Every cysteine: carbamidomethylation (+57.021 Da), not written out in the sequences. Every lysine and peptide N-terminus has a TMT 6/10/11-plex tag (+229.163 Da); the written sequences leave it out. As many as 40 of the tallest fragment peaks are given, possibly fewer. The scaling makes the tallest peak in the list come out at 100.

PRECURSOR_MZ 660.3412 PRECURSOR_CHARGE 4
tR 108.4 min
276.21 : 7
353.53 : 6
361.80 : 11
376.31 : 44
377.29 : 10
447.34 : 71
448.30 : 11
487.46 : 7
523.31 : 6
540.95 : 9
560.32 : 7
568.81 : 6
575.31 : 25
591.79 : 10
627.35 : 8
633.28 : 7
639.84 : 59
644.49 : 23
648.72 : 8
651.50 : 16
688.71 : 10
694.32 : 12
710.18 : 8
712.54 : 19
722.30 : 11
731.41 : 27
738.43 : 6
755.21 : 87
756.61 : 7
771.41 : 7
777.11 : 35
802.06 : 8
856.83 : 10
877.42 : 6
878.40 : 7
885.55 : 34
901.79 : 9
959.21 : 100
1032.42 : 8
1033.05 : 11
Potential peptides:
1. EPEIYAIHAGLECGM(ox)FQAK, 99%
PTMs: oxidation on M15
Formula: C112[13C]8H186N26[15N]2O34S2
Share of listed intensity explained: 53%
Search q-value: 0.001
Source protein: Aminoacyl-histidine dipeptidase (PAPYR_4967, A0ABQ8UIW2)
Position in protein: 436-454
Protein's organism: Paratrimastix pyriformis
Measured neutral mass: 2637.336 Da
Order taken from the database: E1-H8, G10-L11
Annotated peaks: {"361.80": "y4(2+)", "376.31": "y1", "377.29": "y1 isotope", "447.34": "y2", "448.30": "y2 isotope", "575.31": "y3", "591.79": "b8(2+)", "627.35": "b9(2+)", "712.54": "b11(2+)", "722.30": "y4", "777.11": "b12(2+)", "856.83": "b13(2+)", "885.55": "b14(2+)", "959.21": "b15(2+)", "1032.42": "b16(2+)"}

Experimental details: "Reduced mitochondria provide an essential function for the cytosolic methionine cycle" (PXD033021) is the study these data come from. The sample was obtained from Paratrimastix pyriformis. The sample: material: cells; tmt channels: differential centrifugation subcellular fractions (LOPIT). The proteins had been digested by trypsin. Data were collected with CID fragmentation on Orbitrap Fusion. MS2 resolution: low (0.5 m/z tolerance).